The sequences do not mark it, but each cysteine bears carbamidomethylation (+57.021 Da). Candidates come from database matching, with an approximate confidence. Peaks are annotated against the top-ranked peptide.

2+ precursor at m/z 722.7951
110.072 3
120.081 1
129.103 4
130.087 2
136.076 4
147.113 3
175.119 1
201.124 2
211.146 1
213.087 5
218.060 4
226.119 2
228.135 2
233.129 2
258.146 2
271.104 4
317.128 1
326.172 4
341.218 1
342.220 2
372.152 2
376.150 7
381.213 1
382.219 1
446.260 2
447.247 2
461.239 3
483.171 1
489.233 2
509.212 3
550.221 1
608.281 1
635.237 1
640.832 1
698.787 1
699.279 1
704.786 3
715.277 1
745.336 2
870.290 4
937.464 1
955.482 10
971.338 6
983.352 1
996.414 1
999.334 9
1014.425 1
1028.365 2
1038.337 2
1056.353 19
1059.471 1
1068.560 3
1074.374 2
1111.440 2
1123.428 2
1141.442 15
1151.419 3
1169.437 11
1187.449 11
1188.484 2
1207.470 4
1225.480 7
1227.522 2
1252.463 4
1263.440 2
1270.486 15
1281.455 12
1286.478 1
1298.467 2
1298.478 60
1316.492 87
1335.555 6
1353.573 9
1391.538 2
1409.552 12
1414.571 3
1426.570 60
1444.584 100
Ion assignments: 147.11 y1; 446.26 y4; 1014.43 y8; 218.06 b2; 317.13 b3; 999.33 b8; 1056.35 b9; 1169.44 b10; 1298.48 b11; 129.10 y1-H2O; 130.09 y1-NH3; 258.15 y2-H2O; 996.41 y8-H2O; 1111.44 y9-NH3; 1038.34 b9-H2O; 1151.42 b10-H2O; 1281.46 b11-NH3; 971.34 a8; 1028.37 a9; 1141.44 a10; 1270.49 a11; 1444.58 prec
Putative peptide: GCVNSWQEGLEK plus a calcium ion in place of two protons (+37.947 Da), site not determined
Conf.: 0.90
From protein: Biotin carboxylase (SMACR_09567, A0A8S8ZG96)
Location: 222-233
Organism: Sordaria macrospora

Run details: Organism of origin: Sordaria macrospora. Experimental condition: material: mycelium; medium: Sordaria Westergaard's medium with 50 nM biotin and 40 mg/L arginine; time: 4 days growth; treatment: biotin boost 10 µM, 30 min; extract: biotin affinity purification (Strep-Tactin). The proteins had been digested by trypsin. The mass spectrometer used for acquisition was Q Exactive HF. Note that fragments of known charge are reported as if singly charged.